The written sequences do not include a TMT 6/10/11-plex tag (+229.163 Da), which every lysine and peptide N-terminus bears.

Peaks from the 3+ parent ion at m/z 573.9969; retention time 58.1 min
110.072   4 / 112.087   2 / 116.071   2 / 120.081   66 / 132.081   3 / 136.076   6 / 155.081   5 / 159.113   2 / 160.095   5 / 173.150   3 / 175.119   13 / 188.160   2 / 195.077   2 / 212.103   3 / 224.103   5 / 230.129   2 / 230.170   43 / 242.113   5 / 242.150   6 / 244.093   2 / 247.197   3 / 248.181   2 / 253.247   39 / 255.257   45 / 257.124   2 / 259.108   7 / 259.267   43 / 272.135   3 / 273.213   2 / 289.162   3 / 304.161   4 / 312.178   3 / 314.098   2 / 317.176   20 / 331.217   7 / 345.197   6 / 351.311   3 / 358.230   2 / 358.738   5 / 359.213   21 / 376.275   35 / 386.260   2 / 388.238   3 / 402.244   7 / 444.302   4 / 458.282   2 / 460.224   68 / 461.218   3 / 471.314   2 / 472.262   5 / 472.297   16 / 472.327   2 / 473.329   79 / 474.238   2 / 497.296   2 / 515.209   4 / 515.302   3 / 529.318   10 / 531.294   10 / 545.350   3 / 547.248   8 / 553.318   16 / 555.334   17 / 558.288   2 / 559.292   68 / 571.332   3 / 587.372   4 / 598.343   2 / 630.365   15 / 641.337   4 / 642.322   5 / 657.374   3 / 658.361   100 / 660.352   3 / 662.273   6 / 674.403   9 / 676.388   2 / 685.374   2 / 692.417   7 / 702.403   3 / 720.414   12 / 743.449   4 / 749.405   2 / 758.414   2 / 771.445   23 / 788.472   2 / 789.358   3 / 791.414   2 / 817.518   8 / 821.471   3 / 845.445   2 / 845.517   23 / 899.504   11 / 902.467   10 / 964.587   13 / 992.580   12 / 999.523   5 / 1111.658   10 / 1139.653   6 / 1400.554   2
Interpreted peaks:
- imm(F), 120.081
- int. NP, 212.103
- intact tag, 230.170
- int. IQ, 242.150
- b1, 345.197
- y1, 376.275
- b2, 460.224
- y2, 473.329
- a3, 531.294
- b3, 559.292
- y3, 587.372
- a4, 630.365
- y4-NH3, 657.374
- b4, 658.361
- y4, 674.403
- a5, 743.449
- b5, 771.445
- y5, 821.471
- b6, 899.504
First choice: DDVVIQFSNPK 0.99
Modifications: only the fixed ones
Mass error: +4.6 ppm
Bond coverage: 10 of 10
Protein: Nascent polypeptide-associated complex subunit beta (KIW84_074232, A0A9D4ZXR2)
Residues: 88-98
Taxon: Pisum sativum
Neutral mass: 1718.969 Da
Residues whose order the peaks leave open: none

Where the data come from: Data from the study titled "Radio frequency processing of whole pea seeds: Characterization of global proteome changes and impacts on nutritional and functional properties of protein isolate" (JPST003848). The sample was prepared from Lathyrus oleraceus subsp. oleraceus. Enzymatic digestion was performed using trypsin. The instrument used was Q Exactive.